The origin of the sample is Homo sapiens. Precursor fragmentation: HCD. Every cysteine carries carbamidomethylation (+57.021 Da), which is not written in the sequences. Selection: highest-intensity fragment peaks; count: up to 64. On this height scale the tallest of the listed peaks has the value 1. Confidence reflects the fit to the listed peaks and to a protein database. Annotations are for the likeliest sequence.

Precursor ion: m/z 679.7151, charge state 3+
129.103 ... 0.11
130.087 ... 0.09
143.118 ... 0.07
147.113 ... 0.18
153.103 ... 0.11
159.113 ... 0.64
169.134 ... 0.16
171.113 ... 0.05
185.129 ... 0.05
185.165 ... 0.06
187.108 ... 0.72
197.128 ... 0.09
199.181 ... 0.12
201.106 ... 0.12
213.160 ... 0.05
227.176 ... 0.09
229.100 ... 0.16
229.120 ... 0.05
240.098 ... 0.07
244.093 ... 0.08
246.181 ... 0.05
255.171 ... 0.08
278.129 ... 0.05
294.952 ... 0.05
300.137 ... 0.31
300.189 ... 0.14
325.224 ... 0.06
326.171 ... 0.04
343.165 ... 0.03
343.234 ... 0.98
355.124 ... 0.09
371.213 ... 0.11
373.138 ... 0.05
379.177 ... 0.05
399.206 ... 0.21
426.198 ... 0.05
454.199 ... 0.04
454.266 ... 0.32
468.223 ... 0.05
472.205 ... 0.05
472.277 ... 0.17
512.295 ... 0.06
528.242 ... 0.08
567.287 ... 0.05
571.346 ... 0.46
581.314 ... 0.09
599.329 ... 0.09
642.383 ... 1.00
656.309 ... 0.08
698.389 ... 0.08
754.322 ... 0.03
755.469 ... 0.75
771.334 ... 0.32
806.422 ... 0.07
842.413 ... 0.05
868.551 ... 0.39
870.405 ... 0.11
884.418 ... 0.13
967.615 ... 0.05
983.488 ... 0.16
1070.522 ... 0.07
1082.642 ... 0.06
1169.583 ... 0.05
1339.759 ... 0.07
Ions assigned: y(6) = 642.383; y(3) = 343.234; y(7) = 755.469; b(2) = 187.108; a(2) = 159.113; y(5) = 571.346; y(8) = 868.551; y(4)-H2O = 454.266; internal PMA = 300.137; internal PMAV = 399.206; y(1) = 147.113; y(4) = 472.277; internal PV-CO = 169.134; internal PM = 229.100; b(3) = 300.189; internal LI-CO = 199.181; internal PM-CO = 201.106; y(1)-H2O = 129.103; internal EQD-H2O = 355.124; b(6)-H2O = 581.314; b(6) = 599.329; internal PV = 197.128; y(1)-NH3 = 130.087; internal LI = 227.176; internal PMAVEQ = 656.309; internal QD = 244.093; b(7) = 698.389; b(10) = 1070.522; internal AV-CO = 143.118; y(12) = 1339.759; y(10) = 1082.642; internal VL-CO = 185.165; y(3)-H2O = 325.224; y(2) = 246.181; internal IA = 185.129; internal EQD = 373.138; internal VEQD = 472.205; internal AV = 171.113; internal VL = 213.160; internal VE = 229.120; y(9) = 967.615; b(11) = 1169.583; internal VEP = 326.171
Shortlist:
1. SVLPMAVEQDVLIAVEPVK (0.99)
PTMs: none; Formula: C92H157N21O28S; Monoisotopic mass: 2036.1228 Da; Precursor mass error: +0.3 ppm; Bonds covered: 14 of 18; Measured neutral mass: 2036.123 Da